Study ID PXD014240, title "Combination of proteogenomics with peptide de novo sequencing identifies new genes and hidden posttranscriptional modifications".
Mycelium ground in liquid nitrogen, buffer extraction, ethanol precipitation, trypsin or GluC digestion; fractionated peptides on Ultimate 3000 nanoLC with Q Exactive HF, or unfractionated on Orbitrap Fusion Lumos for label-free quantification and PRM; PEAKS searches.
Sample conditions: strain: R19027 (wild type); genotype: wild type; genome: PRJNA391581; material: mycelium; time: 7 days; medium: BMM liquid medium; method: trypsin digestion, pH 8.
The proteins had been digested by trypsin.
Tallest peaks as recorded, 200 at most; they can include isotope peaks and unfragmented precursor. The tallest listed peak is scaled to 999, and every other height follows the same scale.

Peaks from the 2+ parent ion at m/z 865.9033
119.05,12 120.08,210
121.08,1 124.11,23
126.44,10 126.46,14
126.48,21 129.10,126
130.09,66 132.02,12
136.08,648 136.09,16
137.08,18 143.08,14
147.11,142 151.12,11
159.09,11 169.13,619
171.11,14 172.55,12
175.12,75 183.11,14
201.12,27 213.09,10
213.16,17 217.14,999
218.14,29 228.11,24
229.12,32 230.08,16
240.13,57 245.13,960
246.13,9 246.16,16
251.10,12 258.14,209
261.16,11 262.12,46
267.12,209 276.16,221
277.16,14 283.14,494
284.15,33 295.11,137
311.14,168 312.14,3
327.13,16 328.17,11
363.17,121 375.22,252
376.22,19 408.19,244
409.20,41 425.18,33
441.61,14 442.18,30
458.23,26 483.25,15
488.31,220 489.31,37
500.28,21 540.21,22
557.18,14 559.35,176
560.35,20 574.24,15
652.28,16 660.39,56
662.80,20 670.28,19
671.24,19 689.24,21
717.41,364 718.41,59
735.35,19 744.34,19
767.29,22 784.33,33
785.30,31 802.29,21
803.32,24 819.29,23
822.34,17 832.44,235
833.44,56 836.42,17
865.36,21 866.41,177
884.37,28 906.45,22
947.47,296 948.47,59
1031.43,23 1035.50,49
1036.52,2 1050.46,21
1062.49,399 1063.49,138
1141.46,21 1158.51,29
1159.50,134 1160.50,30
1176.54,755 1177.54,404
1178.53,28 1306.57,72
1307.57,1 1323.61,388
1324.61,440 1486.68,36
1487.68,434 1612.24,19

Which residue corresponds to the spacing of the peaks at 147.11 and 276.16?
The two peaks differ by 129.05; this matches glutamate (E), residue mass 129.04.

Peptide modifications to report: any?
No modification to report.

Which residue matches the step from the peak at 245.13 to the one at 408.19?
The observed gap, 163.06, agrees with the residue mass of tyrosine (Y), 163.06.

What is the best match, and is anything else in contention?
IMYFNDDDGTALVEK [99%]

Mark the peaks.
| m/z | ion |
|---|---|
| 120.08 | Imm-F |
| 121.08 | Imm-F isotope |
| 129.10 | y1-H2O |
| 130.09 | y1-NH3 |
| 136.08 | Imm-Y |
| 137.08 | Imm-Y isotope |
| 147.11 | y1 |
| 201.12 | VE-CO internal |
| 213.16 | LV internal |
| 217.14 | a2 |
| 218.14 | a2 isotope |
| 229.12 | VE internal |
| 230.08 | ND internal |
| 245.13 | b2 |
| 246.13 | b2 isotope |
| 258.14 | y2-H2O |
| 262.12 | FN internal |
| 267.12 | MY-CO internal |
| 276.16 | y2 |
| 277.16 | y2 isotope |
| 283.14 | YF-CO internal |
| 284.15 | YF-CO internal isotope |
| 295.11 | MY internal |
| 311.14 | YF internal |
| 312.14 | YF internal isotope |
| 375.22 | y3 |
| 376.22 | y3 isotope |
| 408.19 | b3 |
| 409.20 | b3 isotope |
| 425.18 | YFN internal |
| 442.18 | MYF internal |
| 488.31 | y4 |
| 489.31 | y4 isotope |
| 540.21 | YFND internal |
| 559.35 | y5 |
| 652.28 | b5-NH3 |
| 660.39 | y6 |
| 717.41 | y7 |
| 718.41 | y7 isotope |
| 784.33 | b6 |
| 832.44 | y8 |
| 947.47 | y9 |
| 948.47 | y9 isotope |
| 1062.49 | y10 |
| 1063.49 | y10 isotope |
| 1159.50 | y11-NH3 |
| 1160.50 | y11-NH3 isotope |
| 1176.54 | y11 |
| 1177.54 | y11 isotope |
| 1306.57 | y12-NH3 |
| 1307.57 | y12-NH3 isotope |
| 1323.61 | y12 |
| 1324.61 | y12 isotope |
| 1486.68 | y13 |

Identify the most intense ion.
Ion: a2. m/z: 217.14. Corresponds to the first 2 residues (IM), charge 1+, minus CO.

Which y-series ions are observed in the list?
y1, y2, y3, y4, y5, y6, y7, y8, y9, y10, y11, y12 and y13.

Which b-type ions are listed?
b2, b3 and b6.

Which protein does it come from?
6-phosphogluconate dehydrogenase, decarboxylating (SMACR_02832, A0A8S9A005), residues 240 to 254.